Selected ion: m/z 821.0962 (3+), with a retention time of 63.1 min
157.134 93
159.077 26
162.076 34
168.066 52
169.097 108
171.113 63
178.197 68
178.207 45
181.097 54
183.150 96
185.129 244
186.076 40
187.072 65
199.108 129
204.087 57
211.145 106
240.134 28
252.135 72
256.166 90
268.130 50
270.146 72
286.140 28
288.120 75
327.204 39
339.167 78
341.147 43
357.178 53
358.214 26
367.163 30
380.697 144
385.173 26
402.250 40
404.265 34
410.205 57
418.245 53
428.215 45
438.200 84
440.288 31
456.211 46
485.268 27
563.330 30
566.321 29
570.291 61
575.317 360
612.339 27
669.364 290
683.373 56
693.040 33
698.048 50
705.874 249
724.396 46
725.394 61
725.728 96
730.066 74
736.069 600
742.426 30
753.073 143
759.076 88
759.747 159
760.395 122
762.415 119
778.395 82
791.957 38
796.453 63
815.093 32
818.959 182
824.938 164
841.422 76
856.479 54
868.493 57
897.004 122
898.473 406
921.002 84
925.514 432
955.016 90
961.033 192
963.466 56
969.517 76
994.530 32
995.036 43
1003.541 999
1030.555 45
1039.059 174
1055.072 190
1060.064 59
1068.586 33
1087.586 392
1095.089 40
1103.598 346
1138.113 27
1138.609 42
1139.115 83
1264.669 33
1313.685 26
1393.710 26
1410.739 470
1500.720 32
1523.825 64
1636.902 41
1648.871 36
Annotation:
724.396 y13(2+)
1648.871 y16 +GGS
824.938 y16(2+)
898.473 y17(2+) +F
955.016 y18(2+) +I
1003.541 y19(2+) +P
1039.059 y20(2+) +A
1087.586 y21(2+) +P
725.394 y21(3+)
1138.113 y22(2+) +T
759.076 y22(3+)
187.072 b2 +AD
288.120 b3 +T
385.173 b4 +P
456.211 b5 +A
994.530 y19-H2O(2+)
995.036 y19-NH3(2+)
1030.555 y20-NH3(2+)
367.163 b4-H2O
438.200 b5-H2O
159.077 a2
357.178 a4
428.215 a5
815.093 prec-H2O(3+)
252.135 internal-TPA-H2O
270.146 internal-TPA
358.214 internal-PIF
725.728 y21(3+) M+1
1138.609 y22(2+) M+1
1139.115 y22(2+) M+2
Candidate sequences: {"ADTPAPIFGGSTGGLLRKAQVEEF": 0.90}
Molecular formula: C110H173N29O35 | Mass error: +0.8 ppm | Bonds covered: 8 of 23 | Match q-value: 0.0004 | Precursor neutral mass: 2460.267 Da | Residues whose order the peaks leave open: A1-D2, G9-S11, T12-F24
Likely interfering peptide: ALAPTSAGGVLLPSSAVKYDRFLQ, charge 3, m/z 821.12; its peaks: b2 185.129, b3 256.166, y4 563.330, b7 612.339, y6 841.422, y7 969.517, y8 1068.586, y11 1313.685, y12 1410.739, y13 1523.825, y14 1636.902

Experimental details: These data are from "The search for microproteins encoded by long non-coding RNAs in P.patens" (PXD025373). In terms of species, the sample is from Physcomitrium patens. Sample conditions: material: gametophore; extract: endogenous peptides. The peptides were measured without protease digestion. Spectra from Q Exactive HF, fragmentation method HCD.